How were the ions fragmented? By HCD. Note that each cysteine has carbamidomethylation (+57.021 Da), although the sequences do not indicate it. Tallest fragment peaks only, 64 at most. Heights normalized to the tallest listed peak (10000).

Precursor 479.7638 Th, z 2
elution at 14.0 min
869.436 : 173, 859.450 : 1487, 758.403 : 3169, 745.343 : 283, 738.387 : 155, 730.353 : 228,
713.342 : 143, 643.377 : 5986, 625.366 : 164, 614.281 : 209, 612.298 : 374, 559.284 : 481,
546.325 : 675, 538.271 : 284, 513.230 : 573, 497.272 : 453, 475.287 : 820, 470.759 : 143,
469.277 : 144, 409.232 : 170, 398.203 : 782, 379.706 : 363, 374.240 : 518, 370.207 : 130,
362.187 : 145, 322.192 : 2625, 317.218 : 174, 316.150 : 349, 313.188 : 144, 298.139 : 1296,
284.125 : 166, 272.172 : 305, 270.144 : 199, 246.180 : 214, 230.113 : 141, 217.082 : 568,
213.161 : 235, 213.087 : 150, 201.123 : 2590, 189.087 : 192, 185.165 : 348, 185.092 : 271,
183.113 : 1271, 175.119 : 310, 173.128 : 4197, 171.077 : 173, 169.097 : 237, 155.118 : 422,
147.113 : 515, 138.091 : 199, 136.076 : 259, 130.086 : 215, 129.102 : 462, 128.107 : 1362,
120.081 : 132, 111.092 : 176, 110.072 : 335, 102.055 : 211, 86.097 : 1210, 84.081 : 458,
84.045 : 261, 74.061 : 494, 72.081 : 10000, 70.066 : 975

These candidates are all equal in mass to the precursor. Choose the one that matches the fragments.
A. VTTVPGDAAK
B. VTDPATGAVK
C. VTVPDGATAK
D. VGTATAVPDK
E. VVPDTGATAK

The answer is B. Looking at matched b and y ions, we get 5 for A, 14 for B, 5 for C, 2 for D and 2 for E.

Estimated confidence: 99%
Peaks accounted for: {"P immonium": 70.066, "V immonium": 72.081, "T immonium": 74.061, "K-NH3 immonium": 84.081, "y1-H2O+": 129.102, "y1-NH3+": 130.086, "y1+": 147.113, "int PA": 169.097, "a2+": 173.128, "b2-H2O+": 183.113, "int DP-CO": 185.092, "int TD-CO": 189.087, "b2+": 201.123, "int DP": 213.087, "int TD": 217.082, "int ATG": 230.113, "y2+": 246.180, "int PAT": 270.144, "int DPA": 284.125, "b3-H2O+": 298.139, "y7-H2O++": 313.188, "b3+": 316.150, "y3+": 317.218, "y7++": 322.192, "y4+": 374.240, "y8++": 379.706, "int PATGA": 398.203, "precursor-H2O++": 470.759, "y5+": 475.287, "int PATGAV": 497.272, "y6+": 546.325, "y7-H2O+": 625.366, "y7+": 643.377, "b8+": 713.342, "y8+": 758.403, "y9+": 859.450}